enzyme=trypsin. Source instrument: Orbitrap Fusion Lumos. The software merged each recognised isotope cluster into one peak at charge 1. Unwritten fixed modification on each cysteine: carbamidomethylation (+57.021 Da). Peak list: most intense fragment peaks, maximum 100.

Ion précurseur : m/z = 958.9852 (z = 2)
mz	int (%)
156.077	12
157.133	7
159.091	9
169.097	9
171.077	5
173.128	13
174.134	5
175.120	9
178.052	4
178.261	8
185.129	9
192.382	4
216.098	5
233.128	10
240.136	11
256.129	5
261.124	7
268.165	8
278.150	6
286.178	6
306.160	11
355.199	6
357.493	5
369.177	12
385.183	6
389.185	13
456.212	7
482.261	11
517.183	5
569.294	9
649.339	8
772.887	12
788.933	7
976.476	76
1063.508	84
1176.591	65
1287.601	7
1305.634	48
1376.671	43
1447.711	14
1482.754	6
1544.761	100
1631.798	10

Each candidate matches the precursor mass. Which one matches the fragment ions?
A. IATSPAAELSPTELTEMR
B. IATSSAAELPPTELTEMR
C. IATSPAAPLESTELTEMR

It's A: IATSPAAELSPTELTEMR. Matched b and y ions stand at 15 for A, 10 for B and 12 for C.

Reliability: 99%
Matched peaks:
157.133: a2
169.097: int. PA
175.120: y1
185.129: b2
240.136: int. PAA
256.129: int. SPA
268.165: b3-H2O
286.178: b3
306.160: y2
355.199: b4-H2O
369.177: int. PAAE
482.261: int. PAAEL
569.294: int. PAAELS
649.339: y5
772.887: y14^2
976.476: y8
1063.508: y9
1176.591: y10
1305.634: y11
1376.671: y12
1447.711: y13
1482.754: b15
1544.761: y14
1631.798: y15